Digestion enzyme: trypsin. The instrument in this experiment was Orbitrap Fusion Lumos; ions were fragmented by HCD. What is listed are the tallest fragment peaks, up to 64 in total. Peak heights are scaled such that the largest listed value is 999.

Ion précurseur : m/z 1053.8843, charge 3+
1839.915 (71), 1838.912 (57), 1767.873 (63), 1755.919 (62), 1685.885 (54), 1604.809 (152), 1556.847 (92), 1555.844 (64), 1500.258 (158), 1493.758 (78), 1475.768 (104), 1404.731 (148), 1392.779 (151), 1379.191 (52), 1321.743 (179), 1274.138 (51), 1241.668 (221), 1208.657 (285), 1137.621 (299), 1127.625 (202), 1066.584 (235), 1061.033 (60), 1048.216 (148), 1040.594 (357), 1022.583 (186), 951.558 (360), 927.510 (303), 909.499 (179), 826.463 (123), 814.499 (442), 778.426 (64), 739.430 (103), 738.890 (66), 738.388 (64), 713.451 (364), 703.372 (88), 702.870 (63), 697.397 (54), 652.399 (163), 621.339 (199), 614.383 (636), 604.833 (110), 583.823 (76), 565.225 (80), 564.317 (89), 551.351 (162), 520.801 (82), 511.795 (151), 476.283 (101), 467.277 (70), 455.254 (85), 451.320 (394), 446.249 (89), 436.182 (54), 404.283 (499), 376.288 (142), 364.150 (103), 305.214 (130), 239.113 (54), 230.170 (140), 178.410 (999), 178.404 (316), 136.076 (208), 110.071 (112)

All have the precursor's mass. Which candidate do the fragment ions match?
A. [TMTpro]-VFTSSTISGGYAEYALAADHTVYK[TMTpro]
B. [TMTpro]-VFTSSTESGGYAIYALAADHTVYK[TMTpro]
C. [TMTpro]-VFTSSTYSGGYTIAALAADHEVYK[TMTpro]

(A)

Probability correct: 0.99
Explained peaks: 451.32 is y1 | 614.38 is y2 | 713.45 is y3 | 814.50 is y4 | 951.56 is y5 | 476.28 is y5(2+) | 1066.58 is y6 | 1137.62 is y7 | 1208.66 is y8 | 604.83 is y8(2+) | 1321.74 is y9 | 1392.78 is y10 | 1555.84 is y11 | 778.43 is y11(2+) | 1755.92 is y13 | 404.28 is b1 | 551.35 is b2 | 652.40 is b3 | 739.43 is b4 | 826.46 is b5 | 927.51 is b6 | 1040.59 is b7 | 1127.63 is b8 | 1241.67 is b10 | 1404.73 is b11 | 1475.77 is b12 | 1604.81 is b13 | 1767.87 is b14 | 1838.91 is b15 | 467.28 is y5-18(2+) | 909.50 is b6-18 | 1022.58 is b7-18 | 376.29 is a1 | 1048.22 is precursor-17(3+) | 239.11 is int. HT | 364.15 is int. YAE | 110.07 is imm(H) | 136.08 is imm(Y) | 305.21 is whole tag | 1556.85 is y11 13C | 1839.92 is b15 13C